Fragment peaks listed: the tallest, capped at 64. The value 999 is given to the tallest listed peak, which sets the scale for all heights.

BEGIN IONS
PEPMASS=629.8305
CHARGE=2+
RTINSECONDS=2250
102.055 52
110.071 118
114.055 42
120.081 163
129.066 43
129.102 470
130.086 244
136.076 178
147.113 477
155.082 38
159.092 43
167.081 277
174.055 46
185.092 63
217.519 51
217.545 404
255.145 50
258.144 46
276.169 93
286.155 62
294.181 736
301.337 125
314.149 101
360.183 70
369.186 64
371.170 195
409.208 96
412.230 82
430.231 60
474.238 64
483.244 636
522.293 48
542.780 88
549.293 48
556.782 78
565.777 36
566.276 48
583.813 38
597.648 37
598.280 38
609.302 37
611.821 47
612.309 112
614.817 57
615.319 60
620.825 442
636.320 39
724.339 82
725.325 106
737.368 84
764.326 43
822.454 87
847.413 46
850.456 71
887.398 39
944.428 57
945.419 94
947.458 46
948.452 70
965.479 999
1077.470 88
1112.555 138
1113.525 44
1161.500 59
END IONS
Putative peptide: [+42.0106]-AAARHSTLDFK
Certainty: 99%
Modified residues: acetylation on the N-terminus
Calculated mass: 1257.6466 Da
Intensity explained: 67%
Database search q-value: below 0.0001
Neutral mass: 1257.646 Da
Residues whose order the peaks leave open: A3-R4
Assignments: 147.113 = y1 | 294.181 = y2 | 409.208 = y3 | 522.293 = y4 | 114.055 = b1 | 185.092 = b2 | 412.230 = b4 | 549.293 = b5 | 636.320 = b6 | 737.368 = b7 | 369.186 = b7++ | 850.456 = b8 | 965.479 = b9 | 483.244 = b9++ | 1112.555 = b10 | 556.782 = b10++ | 129.102 = y1-H2O | 130.086 = y1-NH3 | 276.169 = y2-H2O | 167.081 = b2-H2O | 360.183 = b7-H2O++ | 948.452 = b9-NH3 | 474.238 = b9-H2O++ | 822.454 = a8 | 620.825 = prec-H2O++ | 110.071 = Imm-H | 120.081 = Imm-F

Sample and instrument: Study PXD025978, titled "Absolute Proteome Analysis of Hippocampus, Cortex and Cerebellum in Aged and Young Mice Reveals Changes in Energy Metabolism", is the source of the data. Sample species: Mus musculus. Conditions of this sample: strain: C57BL/10J; extract: SDS lysate, MED FASP LysC and trypsin digest. For digestion, trypsin was used. The mass spectrometer used was Q Exactive HF, with HCD as the fragmentation method.